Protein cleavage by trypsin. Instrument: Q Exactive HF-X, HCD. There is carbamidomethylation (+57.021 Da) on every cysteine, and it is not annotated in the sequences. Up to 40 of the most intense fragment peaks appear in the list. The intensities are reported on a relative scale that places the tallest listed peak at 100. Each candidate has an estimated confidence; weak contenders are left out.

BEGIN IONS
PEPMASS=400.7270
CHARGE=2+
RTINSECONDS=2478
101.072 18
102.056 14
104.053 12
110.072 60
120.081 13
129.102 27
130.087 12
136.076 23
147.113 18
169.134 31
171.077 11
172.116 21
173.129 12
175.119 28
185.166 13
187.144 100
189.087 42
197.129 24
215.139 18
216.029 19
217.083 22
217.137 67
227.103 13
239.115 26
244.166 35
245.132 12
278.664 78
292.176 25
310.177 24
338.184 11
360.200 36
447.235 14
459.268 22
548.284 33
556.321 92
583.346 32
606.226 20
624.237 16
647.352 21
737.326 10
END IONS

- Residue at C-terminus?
  R, arginine.

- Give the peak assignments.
  175.119 = y1+ +R; 360.200 = y3+ +GQ; 459.268 = y4+ +V; 556.321 = y5+ +P; 278.664 = y5++; 245.132 = b2+ +ML; 217.137 = a2+; 101.072 = imm(Q); 104.053 = imm(M)

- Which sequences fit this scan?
  MLPVGQR
Probability: 90%

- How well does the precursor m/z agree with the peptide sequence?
  Calculation gives m/z 400.7260, hence an error of +2.5 ppm.

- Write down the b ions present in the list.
  b2.

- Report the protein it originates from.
  Cordon-bleu protein-like 1 (Cobll1, Q3UMF0), residues 844 to 850.